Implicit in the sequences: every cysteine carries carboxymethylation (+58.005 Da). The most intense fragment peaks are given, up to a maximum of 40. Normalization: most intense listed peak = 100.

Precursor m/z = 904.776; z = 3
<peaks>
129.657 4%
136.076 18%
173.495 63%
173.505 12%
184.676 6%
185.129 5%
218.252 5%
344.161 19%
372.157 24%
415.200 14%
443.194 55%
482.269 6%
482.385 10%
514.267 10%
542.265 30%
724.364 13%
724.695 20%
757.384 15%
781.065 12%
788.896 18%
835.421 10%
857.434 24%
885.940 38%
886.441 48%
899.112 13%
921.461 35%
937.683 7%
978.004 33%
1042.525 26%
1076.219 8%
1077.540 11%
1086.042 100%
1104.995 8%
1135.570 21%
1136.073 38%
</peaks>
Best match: (-17.03)-QPYAVSELAGHQTSAESWGTGRAVAR - 90%
Molecular formula: C117H178N36O39 | Bond coverage: 10 of 25 | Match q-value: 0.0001 | Protein: Large ribosomal subunit protein uL4 (RPL4, P36578) | Location: 50-75 | Species: Homo sapiens
Identified fragments: 136.08 (imm Y), 185.13 (int LA), 344.16 (a3), 372.16 (b3), 415.20 (a4), 443.19 (b4), 514.27 (a5), 542.27 (b5), 781.07 (y23+++), 788.90 (y15++), 835.42 (y24+++), 857.43 (y16++), 885.94 (y17++), 886.44 (y17++ iso1), 899.11 (prec-NH3+++), 921.46 (y18++), 978.00 (y19++), 1042.53 (y20++), 1077.54 (y21-NH3++), 1086.04 (y21++), 1135.57 (y22++), 1136.07 (y22++ iso1)

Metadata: Material from Homo sapiens was analysed. The sample: material: immortalized podocytes, streptavidin pulldown; treatment: BioID bait Cdc42; genotype: wild type. Digestion enzyme: trypsin. The instrument in this experiment was Orbitrap Fusion.